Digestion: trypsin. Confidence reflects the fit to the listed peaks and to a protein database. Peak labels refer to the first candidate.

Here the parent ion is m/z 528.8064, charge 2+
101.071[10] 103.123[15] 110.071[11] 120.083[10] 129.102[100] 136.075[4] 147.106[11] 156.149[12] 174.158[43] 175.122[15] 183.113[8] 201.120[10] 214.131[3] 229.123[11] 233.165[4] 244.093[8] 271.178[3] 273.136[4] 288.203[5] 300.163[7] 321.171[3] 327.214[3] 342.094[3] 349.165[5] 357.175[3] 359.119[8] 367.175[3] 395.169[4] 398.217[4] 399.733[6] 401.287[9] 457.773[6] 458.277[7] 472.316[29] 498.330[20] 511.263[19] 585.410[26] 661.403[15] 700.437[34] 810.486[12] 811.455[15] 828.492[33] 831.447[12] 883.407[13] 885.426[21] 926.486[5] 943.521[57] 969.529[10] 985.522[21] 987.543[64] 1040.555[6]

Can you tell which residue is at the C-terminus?
R, arginine.

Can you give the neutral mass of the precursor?
Subtract 1.00728 from the m/z and multiply the result by 2: 1055.598 Da.

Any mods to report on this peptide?
No modification to report.

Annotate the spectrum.
175.12 -> y1; 288.20 -> y2; 401.29 -> y3; 472.32 -> y4; 585.41 -> y5; 700.44 -> y6; 828.49 -> y7; 943.52 -> y8; 357.18 -> b3; 271.18 -> y2-17; 810.49 -> y7-18; 811.46 -> y7-17; 926.49 -> y8-17; 201.12 -> a2; 359.12 -> DQD internal; 101.07 -> Imm-Q

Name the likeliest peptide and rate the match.
IDQDIALIR - very high

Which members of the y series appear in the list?
y1, y2, y3, y4, y5, y6, y7 and y8.

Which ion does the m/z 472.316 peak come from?
That's y4 at m/z 472.316, in other words the last 4 residues (ALIR), charge 1+.

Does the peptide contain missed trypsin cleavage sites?
The peptide contains none.